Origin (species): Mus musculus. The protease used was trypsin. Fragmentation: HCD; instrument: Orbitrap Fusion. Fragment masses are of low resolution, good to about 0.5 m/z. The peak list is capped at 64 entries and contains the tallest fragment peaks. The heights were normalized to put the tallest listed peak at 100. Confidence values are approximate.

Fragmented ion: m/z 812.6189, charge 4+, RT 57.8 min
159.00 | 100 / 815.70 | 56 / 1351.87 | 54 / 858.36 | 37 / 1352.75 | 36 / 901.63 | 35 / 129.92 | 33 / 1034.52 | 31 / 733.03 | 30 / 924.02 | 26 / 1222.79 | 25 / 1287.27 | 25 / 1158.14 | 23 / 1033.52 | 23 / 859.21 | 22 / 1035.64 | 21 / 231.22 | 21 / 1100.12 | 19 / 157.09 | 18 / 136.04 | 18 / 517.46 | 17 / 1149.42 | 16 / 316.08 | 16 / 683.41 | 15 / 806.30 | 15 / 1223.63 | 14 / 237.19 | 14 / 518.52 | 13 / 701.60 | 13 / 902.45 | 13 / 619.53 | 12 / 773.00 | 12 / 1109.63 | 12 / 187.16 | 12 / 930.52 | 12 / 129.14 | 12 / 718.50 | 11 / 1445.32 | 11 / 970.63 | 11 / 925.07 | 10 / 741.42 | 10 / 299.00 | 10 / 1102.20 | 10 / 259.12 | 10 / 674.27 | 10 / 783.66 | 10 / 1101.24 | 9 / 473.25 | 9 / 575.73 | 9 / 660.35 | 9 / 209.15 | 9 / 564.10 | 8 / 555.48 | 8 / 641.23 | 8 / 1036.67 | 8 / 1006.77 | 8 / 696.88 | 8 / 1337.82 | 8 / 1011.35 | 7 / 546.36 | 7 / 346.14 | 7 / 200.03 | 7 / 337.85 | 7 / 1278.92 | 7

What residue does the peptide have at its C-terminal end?
L/I, leucine or isoleucine.

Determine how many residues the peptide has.
It has 28 residues.

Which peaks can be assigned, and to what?
231.22 = y2 | 546.36 = y4 | 473.25 = b4 | 237.19 = b4(2+) | 575.73 = b10(2+) | 619.53 = b11(2+) | 683.41 = b12(2+) | 733.03 = b13(2+) | 924.02 = b17(2+) | 1158.14 = b21(2+) | 1222.79 = b22(2+) | 815.70 = b22(3+) | 1287.27 = b23(2+) | 858.36 = b23(3+) | 1351.87 = b24(2+) | 901.63 = b24(3+) | 1006.77 = b26(3+) | 159.00 = imm. W

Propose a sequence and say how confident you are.
1. TFSHSHNPQNSQVASSHPEELEEEWEVI (0.99)

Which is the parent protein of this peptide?
MKIAA0297 protein (Tecpr2, Q6ZQE1), residues 1404 to 1431.

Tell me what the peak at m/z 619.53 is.
m/z 619.53 is labelled b11(2+), which refers to the first 11 residues (TFSHSHNPQNS), charge 2+.

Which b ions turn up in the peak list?
b4, b10, b11, b12, b13, b17, b21, b22, b23, b24 and b26.